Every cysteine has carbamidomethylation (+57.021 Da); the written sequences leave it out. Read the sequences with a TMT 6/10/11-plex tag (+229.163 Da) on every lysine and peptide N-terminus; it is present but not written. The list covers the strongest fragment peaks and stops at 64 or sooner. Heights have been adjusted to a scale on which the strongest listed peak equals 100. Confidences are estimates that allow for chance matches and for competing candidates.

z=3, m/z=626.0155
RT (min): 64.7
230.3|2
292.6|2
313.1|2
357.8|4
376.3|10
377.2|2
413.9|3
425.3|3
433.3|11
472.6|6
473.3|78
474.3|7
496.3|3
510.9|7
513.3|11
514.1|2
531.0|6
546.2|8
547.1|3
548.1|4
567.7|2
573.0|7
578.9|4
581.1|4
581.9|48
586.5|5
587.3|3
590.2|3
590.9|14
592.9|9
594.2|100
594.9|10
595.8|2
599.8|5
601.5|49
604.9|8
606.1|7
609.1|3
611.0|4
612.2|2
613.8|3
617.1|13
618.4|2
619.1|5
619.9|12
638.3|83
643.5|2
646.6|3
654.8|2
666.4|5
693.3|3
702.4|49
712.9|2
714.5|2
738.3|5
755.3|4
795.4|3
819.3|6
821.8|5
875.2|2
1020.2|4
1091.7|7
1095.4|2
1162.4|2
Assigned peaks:
* 376.3 = y1
* 473.3 = y2
* 601.5 = y3
* 714.5 = y4
* 738.3 = b6
* 510.9 = b10²⁺
* 1091.7 = b11
* 546.2 = b11²⁺
* 581.9 = b12²⁺
* 638.3 = b13²⁺
* 702.4 = b14²⁺
* 433.3 = a3
* 377.2 = y1 iso1
* 474.3 = y2 iso1
Sequences that fit:
1. GSSGGYGPGAAALQPK, 99%
Modified residues: only the fixed ones | Formula: C77[13C]8H136N20[15N]2O25 | Matched intensity: 53% | Cleavages seen: 7 of 15 | Protein: WAS/WASL-interacting protein family member 2 (Wipf2, Q6PEV3) | Residues: 69-84 | Protein's organism: Mus musculus | Stretches of unproven order: G1-Y6, G7-A10

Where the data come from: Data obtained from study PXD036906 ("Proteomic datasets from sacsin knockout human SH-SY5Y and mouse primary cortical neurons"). The sample under study is from Mus musculus. Digestion of the proteins employed trypsin. Fragmentation | CID. Low-resolution MS/MS; allow 0.5 m/z on fragment masses.